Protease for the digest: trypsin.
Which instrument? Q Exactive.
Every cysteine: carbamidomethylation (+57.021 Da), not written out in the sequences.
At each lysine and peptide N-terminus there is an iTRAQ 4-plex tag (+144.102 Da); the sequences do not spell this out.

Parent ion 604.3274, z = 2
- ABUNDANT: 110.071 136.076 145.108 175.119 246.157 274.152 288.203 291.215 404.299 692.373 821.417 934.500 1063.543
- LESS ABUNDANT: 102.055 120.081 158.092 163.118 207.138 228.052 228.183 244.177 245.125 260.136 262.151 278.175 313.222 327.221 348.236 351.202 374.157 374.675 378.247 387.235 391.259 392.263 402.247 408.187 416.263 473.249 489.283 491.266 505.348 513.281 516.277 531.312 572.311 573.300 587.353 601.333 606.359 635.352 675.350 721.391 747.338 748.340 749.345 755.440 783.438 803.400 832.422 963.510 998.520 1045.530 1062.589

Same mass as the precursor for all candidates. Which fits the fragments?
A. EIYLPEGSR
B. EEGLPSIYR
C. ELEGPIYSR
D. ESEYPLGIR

Choose C, ELEGPIYSR.

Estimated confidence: 99%
Fragment assignments: 102.06 [immonium E], 136.08 [immonium Y], 145.11 [cleaved tag], 158.09 [y1-NH3], 175.12 [y1], 245.13 [y2-NH3], 246.16 [a1], 262.15 [y2], 274.15 [b1], 387.24 [b2], 408.19 [y3-NH3], 516.28 [b3], 573.30 [b4], 635.35 [y5], 675.35 [y6-NH3], 692.37 [y6], 755.44 [a6], 783.44 [b6], 803.40 [y7-H2O], 821.42 [y7], 934.50 [y8]